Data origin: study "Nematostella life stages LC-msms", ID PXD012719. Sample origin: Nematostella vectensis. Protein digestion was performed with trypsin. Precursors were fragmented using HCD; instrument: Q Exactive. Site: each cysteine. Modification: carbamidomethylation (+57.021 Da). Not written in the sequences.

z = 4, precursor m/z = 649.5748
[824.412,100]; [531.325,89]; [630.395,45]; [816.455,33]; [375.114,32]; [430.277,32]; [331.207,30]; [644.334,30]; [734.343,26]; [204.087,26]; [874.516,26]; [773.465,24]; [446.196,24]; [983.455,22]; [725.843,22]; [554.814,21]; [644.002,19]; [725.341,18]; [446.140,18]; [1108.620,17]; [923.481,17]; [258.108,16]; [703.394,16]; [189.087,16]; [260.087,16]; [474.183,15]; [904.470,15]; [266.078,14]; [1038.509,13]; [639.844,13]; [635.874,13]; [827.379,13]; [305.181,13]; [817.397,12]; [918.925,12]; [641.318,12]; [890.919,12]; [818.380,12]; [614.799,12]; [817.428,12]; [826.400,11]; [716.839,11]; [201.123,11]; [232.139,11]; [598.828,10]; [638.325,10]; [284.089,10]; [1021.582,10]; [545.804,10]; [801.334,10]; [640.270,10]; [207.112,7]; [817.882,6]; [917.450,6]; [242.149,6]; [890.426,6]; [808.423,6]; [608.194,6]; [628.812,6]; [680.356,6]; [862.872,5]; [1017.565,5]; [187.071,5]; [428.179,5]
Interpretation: IQHGIEEYAHTTSPSQGEVTVVGR, probability 90%
Error: -0.9 ppm | Organism: Nematostella vectensis | Precursor neutral mass: 2594.270 Da
Fragment matches: 531.33 y5; 630.40 y6; 816.46 y8; 430.28 y4; 331.21 y3; 734.34 b13++; 983.46 b18++; 725.84 b13-NH3++; 725.34 b13-H2O++; 817.40 b15-H2O++; 918.93 b17++; 818.38 b15-NH3++ isotope; 826.40 b15++; 232.14 y2; 817.88 b15-NH3++; 242.15 b2; 890.43 b16++